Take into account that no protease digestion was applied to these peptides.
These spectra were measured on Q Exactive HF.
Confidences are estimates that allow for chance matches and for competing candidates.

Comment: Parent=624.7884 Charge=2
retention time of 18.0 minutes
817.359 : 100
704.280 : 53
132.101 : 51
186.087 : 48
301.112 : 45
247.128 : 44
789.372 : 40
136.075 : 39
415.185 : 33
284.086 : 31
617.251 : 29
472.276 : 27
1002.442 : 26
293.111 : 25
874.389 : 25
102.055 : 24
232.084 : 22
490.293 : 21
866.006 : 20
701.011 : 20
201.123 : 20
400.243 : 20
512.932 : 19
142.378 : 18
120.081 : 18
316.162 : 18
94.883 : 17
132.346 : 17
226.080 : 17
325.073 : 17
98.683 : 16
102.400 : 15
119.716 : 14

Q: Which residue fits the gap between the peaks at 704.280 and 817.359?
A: Observed 113.079, residue mass 113.084, matched to leucine or isoleucine (L/I).

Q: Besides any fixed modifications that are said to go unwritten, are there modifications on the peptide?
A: None to report.

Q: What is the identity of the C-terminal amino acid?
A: Leucine or isoleucine [L/I].

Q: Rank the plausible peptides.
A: REESDSLGQDL
Estimated confidence: 0.99

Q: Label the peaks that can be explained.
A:
ion	m/z
b7+	817.36
b6+	704.28
y1+	132.10
internal-GQD	301.11
y2+	247.13
a7+	789.37
y4-NH3+	415.19
b5+	617.25
b9+	1002.44
b8+	874.39
Imm-E	102.06

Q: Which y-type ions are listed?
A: y1 and y2.

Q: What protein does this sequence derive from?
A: Death-associated protein kinase 3 (DAPK3, O43293), residues 368 to 378.